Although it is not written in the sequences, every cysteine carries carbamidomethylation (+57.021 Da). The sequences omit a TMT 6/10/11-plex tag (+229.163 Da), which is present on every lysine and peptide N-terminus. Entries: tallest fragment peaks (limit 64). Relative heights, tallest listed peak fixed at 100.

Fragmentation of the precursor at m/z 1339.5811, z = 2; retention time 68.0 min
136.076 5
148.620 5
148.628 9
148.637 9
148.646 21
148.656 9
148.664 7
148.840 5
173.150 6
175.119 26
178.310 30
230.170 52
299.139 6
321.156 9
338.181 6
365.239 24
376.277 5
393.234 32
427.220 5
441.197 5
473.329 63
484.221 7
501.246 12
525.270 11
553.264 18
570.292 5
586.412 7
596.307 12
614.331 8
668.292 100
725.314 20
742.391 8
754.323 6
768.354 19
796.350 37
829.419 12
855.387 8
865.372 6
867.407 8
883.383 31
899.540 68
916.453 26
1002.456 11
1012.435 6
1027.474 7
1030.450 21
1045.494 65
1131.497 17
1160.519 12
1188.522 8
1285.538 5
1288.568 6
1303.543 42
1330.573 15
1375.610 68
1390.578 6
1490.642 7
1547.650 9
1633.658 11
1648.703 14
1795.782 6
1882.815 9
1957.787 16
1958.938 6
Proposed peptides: {"YCDGASFTGDSQDESSQLYYR": "99%"}
PTMs: only the fixed ones
Calculated monoisotopic mass: 2677.1441 Da
Precursor mass error: +1.3 ppm
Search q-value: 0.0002
Precursor neutral mass: 2677.148 Da
Assignments:
136.076 5 imm. Y
148.620 5 ?
148.628 9 ?
148.637 9 ?
148.646 21 ?
148.656 9 ?
148.664 7 ?
148.840 5 ?
173.150 6 ?
175.119 26 y1
178.310 30 ?
230.170 52 whole tag
299.139 6 ?
321.156 9 y2-17
338.181 6 y2
365.239 24 a1
376.277 5 ?
393.234 32 b1
427.220 5 ?
441.197 5 ?
473.329 63 ?
484.221 7 y3-17
501.246 12 y3
525.270 11 a2
553.264 18 b2
570.292 5 ?
586.412 7 ?
596.307 12 ?
614.331 8 y4
668.292 100 b3
725.314 20 b4
742.391 8 y5
754.323 6 ?
768.354 19 a5
796.350 37 b5
829.419 12 y6
855.387 8 a6
865.372 6 b6-18
867.407 8 ?
883.383 31 b6
899.540 68 ?
916.453 26 y7
1002.456 11 a7
1012.435 6 b7-18
1027.474 7 y8-18
1030.450 21 b7
1045.494 65 y8
1131.497 17 b8
1160.519 12 y9
1188.522 8 b9
1285.538 5 b10-18
1288.568 6 y10
1303.543 42 b10
1330.573 15 parent-18^2+
1375.610 68 y11
1390.578 6 b11
1490.642 7 y12
1547.650 9 y13
1633.658 11 b13
1648.703 14 y14
1795.782 6 y15
1882.815 9 y16
1957.787 16 ?
1958.938 6 ?

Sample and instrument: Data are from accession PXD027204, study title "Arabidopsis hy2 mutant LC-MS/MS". The sample was sourced from Arabidopsis thaliana. Sample conditions: strain: Col-4; material: seedlings; genotype: wild type; medium: half-strength Murashige and Skoog, 1% sucrose, agar; fraction: 5. The sample was digested using trypsin. Which instrument and fragmentation? Orbitrap Fusion Lumos and HCD.